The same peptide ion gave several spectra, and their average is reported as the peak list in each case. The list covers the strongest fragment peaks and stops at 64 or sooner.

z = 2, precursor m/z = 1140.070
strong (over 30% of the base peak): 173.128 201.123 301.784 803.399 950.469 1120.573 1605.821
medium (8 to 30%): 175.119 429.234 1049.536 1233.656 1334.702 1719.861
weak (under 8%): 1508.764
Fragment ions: 175.119 y1 | 803.399 y8 | 950.469 y9 | 1049.536 y10 | 1120.573 y11 | 1233.656 y12 | 1334.702 y13 | 1508.764 y15 | 1605.821 y16 | 1719.861 y17 | 201.123 b2 | 429.234 b4 | 173.128 a2
Likeliest peptide: SIIDMNPSSTLAVFGGSEANLR
Probability: 0.99
Also possible: n/a
Species: Escherichia coli

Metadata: Sample organism: Escherichia coli. Dissociation method: HCD.